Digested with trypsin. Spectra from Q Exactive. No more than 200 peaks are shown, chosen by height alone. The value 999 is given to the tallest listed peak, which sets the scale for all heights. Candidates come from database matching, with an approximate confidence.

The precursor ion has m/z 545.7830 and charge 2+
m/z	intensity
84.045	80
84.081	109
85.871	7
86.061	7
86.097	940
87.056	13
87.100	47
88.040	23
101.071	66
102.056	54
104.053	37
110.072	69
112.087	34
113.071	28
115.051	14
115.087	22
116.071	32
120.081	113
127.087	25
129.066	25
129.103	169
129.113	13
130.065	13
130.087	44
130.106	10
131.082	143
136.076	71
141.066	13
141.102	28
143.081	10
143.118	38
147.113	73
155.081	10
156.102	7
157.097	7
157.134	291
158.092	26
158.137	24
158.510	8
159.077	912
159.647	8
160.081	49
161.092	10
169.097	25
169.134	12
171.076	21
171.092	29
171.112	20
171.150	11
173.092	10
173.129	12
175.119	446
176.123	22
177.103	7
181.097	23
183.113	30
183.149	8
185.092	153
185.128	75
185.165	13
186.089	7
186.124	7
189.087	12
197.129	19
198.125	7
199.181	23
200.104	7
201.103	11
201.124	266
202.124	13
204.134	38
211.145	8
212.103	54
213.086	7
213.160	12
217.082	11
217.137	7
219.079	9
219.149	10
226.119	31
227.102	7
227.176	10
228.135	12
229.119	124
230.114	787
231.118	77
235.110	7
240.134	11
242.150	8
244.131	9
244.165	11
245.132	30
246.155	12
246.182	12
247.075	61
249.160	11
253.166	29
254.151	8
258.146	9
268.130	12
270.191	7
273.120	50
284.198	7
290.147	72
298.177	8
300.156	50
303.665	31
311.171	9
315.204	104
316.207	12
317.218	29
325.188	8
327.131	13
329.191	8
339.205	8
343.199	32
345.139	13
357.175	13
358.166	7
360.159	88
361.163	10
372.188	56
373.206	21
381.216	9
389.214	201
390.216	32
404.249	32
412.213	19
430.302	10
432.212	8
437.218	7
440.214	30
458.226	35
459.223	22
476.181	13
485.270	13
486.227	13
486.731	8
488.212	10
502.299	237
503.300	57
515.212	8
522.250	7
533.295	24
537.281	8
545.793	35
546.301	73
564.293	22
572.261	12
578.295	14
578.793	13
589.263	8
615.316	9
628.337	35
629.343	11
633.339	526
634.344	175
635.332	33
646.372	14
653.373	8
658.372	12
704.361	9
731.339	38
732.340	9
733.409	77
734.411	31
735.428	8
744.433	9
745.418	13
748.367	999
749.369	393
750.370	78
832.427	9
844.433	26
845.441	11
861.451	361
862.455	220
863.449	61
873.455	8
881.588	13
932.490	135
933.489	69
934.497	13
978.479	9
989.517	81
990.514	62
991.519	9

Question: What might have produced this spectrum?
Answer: TGAIDMIVDR
ID confidence: firm
Also possible: none

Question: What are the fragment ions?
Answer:
immonium L/I: 86.10
immonium L/I iso1: 87.10
immonium D: 88.04
GA-CO internal: 101.07
immonium M: 104.05
immonium R-NH3: 112.09
GA internal: 129.07
immonium R: 129.11
a2: 131.08
b2-H2O: 141.07
AI-CO internal: 157.13
y1-NH3: 158.09
AI-CO internal iso1: 158.14
b2: 159.08
b2 iso1: 160.08
y1: 175.12
y1 iso1: 176.12
AI internal: 185.13
IV-CO internal: 185.17
b3-H2O: 212.10
IV internal: 213.16
MI-CO internal: 217.14
DM-CO internal: 219.08
b3: 230.11
b3 iso1: 231.12
GAI internal: 242.15
MI internal: 245.13
DM internal: 247.08
y2-NH3: 273.12
y2: 290.15
AID internal: 300.16
a4: 315.20
a4 iso1: 316.21
b4-H2O: 325.19
b4: 343.20
GAID internal: 357.18
IDM internal: 360.16
IDM internal iso1: 361.16
y3-NH3: 372.19
y3: 389.21
y3 iso1: 390.22
b5-H2O: 440.21
b5: 458.23
y4-NH3: 485.27
y4: 502.30
y4 iso1: 503.30
b6: 589.26
y5: 633.34
y5 iso1: 634.34
y6-NH3: 731.34
y6-NH3 iso1: 732.34
y6: 748.37
y6 iso1: 749.37
y6 iso2: 750.37
y7: 861.45
y8: 932.49
y8 iso1: 933.49
y8 iso2: 934.50
y9: 989.52
y9 iso1: 990.51
y9 iso2: 991.52
Apparently also in the isolation window: DLESLESGIK, 2+, precursor 545.79. Ions: y1 147.11, b2 229.12, y3 317.22, y4 404.25, y5 533.30, y7 733.41, y8 862.46